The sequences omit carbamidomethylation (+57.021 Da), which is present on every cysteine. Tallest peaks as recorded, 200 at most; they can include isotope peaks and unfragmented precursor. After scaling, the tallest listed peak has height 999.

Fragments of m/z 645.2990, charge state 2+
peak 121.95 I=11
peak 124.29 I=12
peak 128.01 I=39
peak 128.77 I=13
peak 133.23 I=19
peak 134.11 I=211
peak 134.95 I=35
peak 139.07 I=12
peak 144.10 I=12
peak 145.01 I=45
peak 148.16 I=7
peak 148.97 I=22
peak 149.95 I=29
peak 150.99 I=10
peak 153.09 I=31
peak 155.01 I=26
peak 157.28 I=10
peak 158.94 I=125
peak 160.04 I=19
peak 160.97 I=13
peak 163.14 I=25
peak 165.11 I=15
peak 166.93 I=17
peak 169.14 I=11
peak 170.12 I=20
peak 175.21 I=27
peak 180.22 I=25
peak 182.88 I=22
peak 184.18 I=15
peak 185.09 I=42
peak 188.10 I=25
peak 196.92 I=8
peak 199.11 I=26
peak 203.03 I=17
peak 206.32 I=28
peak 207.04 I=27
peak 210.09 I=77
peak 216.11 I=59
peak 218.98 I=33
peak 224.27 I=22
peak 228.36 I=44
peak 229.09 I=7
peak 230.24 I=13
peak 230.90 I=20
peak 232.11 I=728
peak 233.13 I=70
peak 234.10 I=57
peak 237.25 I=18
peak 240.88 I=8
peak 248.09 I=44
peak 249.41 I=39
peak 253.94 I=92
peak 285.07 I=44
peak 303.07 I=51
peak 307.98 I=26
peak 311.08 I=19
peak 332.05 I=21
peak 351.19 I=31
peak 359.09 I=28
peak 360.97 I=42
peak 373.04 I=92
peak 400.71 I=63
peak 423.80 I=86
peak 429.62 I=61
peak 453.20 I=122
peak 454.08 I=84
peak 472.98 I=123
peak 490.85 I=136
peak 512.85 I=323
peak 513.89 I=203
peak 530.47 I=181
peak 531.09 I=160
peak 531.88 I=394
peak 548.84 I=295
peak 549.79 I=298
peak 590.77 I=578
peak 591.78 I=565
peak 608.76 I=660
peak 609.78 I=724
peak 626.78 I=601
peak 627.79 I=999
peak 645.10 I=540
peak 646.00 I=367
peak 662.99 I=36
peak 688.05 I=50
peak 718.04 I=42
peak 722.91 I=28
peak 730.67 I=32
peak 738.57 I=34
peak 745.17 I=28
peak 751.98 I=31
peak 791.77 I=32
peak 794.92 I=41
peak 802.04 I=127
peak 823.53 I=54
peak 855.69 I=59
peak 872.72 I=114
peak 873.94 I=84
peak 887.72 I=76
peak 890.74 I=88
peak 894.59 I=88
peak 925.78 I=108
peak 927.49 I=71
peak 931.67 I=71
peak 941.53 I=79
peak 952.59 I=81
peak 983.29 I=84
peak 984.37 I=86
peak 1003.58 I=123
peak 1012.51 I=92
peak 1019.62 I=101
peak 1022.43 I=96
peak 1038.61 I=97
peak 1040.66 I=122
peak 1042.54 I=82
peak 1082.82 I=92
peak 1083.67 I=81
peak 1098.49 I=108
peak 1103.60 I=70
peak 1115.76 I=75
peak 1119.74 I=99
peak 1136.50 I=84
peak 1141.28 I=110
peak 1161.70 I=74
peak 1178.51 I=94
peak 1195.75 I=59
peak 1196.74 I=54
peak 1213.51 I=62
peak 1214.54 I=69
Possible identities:
1. [Carbamyl]-MQEQQADLQR	40%
Measured neutral mass: 1288.583 Da
Fragment annotation:
m/z 531.09: y4+
m/z 1098.49: b9-NH3+ or y9-NH3+

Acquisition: Sampled organism(s): Homo sapiens. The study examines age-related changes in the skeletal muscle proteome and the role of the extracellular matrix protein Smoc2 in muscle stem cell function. enzyme=trypsin. The measurements were made on Orbitrap Fusion Lumos. The fragment scans are low resolution (about ±0.5 m/z).